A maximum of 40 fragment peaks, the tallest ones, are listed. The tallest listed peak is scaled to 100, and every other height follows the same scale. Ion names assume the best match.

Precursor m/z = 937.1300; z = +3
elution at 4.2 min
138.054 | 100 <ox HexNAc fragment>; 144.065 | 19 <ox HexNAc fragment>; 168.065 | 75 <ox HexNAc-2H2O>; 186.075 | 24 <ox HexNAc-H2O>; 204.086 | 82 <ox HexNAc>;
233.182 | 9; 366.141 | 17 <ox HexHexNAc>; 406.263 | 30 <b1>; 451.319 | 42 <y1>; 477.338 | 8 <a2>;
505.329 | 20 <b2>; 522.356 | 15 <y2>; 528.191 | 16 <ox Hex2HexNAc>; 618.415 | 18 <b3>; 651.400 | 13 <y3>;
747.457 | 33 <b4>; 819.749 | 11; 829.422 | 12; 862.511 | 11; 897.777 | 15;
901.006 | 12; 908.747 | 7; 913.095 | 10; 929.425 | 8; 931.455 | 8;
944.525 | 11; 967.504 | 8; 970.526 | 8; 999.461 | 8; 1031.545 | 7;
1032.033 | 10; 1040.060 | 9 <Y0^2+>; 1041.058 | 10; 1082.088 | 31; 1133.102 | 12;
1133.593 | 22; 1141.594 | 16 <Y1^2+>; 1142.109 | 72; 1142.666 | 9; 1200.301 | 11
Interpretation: (tmtpro)-TVLEN(HexNAc2Hex2)STSYEEAK(tmtpro), strong
Formula: C106[13C]14H195N19[15N]4O52 | Calculated mass: 2808.3673 Da | Precursor mass error: +0.3 ppm | Share of listed intensity explained: 63% | Backbone bonds with an ion: 7 of 12 | Protein: Acid ceramidase (ASAH1, Q13510) | Taxon: Homo sapiens | Measured neutral mass: 2808.368 Da

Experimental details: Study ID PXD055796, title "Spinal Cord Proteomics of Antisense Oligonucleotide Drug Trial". Source organism: Homo sapiens. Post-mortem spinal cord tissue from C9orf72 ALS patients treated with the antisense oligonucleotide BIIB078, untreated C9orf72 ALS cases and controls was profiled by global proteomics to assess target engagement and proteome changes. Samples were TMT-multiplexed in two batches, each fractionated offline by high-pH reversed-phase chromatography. Experimental condition: run type: fraction series; material: spinal cord tissue; extract: high-pH reversed-phase peptide fraction; fraction: 54. The sample was digested using trypsin. Spectra from Orbitrap Astral, fragmentation method HCD.